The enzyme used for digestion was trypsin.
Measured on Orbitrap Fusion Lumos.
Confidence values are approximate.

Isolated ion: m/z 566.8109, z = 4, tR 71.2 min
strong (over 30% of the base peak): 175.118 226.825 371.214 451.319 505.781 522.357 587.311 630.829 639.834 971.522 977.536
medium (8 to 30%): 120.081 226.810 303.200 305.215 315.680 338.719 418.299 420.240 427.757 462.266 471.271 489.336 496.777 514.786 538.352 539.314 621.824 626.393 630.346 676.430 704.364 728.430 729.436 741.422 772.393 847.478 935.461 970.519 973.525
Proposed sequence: [TMTpro]-IAHDISSYSFVAM[Oxidation]AK[TMTpro]
Confidence: 99%
Modified residues: a TMTpro tag on the N-terminus, oxidation on M13 and a TMTpro tag on K15; Elemental formula: C90[13C]14H164N20[15N]4O29S; Theoretical neutral mass: 2263.2168 Da; Intensity explained: 57%; Backbone bonds with an ion: 10 of 14; Measured neutral mass: 2263.214 Da
Assigned peaks: 120.081 imm. F, 305.215 cleaved tag, 371.214 b4 2+, 418.299 b1, 427.757 b5 2+, 451.319 y1, 462.266 b6-H2O 2+, 471.271 b6 2+, 489.336 b2, 505.781 b7-H2O 2+, 514.786 b7 2+, 522.357 y2, 587.311 b8-H2O 2+, 626.393 b3, 630.829 b9-H2O 2+, 639.834 b9 2+, 676.430 y4-CH4SO, 704.364 b10-H2O 2+, 741.422 b4